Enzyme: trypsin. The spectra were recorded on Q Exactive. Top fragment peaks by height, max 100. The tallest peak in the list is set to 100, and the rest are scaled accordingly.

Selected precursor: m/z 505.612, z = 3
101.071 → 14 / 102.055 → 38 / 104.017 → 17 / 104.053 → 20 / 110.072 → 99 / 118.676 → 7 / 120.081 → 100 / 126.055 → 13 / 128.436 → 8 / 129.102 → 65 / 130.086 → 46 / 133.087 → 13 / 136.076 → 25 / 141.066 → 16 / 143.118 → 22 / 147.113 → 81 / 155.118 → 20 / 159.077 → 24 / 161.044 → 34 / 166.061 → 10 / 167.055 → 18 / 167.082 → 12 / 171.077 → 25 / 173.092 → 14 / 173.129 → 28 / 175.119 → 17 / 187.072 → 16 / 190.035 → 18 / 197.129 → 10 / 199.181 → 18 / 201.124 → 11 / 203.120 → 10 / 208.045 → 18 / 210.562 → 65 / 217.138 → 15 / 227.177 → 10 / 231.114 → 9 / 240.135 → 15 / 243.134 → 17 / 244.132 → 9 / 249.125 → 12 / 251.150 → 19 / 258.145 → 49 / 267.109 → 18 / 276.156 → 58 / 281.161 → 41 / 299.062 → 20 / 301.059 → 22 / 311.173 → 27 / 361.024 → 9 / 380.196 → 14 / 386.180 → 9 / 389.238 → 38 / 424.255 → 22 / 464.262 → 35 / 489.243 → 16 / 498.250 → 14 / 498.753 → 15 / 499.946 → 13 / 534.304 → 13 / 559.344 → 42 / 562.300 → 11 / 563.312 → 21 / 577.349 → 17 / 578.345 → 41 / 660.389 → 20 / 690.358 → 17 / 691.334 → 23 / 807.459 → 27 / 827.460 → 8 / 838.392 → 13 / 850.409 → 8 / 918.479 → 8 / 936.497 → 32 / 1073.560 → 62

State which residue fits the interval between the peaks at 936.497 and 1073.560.
Observed 137.063, residue mass 137.059, matched to histidine (H).

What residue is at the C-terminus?
K = lysine.

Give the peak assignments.
147.113 [y1 +K], 276.156 [y2 +E], 389.238 [y3 +L], 559.344 [y5 +GL], 660.389 [y6 +T], 807.459 [y7 +F], 936.497 [y8 +E], 1073.560 [y9 +H], 129.102 [y1-H2O], 130.086 [y1-NH3], 258.145 [y2-H2O], 918.479 [y8-H2O], 311.173 [b3-H2O], 424.255 [b4-H2O], 562.300 [b5-NH3], 281.161 [b5-H2O^2], 690.358 [b6-H2O], 691.334 [b6-NH3], 498.250 [b9-H2O^2], 101.071 [a1], 141.066 [int(TG-H2O)], 159.077 [int(TG)], 173.129 [int(SI-CO)], 199.181 [int(II-CO)], 201.124 [int(SI)], 227.177 [int(II)], 231.114 [int(FT-H2O)], 243.134 [int(LE)], 249.125 [int(FT)], 251.150 [int(IH)], 267.109 [int(HE)], 102.055 [imm E], 110.072 [imm H], 120.081 [imm F], 498.753 [b9-H2O^2 13C]

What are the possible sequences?
QSIIHEFTGLLEK
Estimated confidence: high, 99%

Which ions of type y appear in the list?
y1, y2, y3, y5, y6, y7, y8 and y9.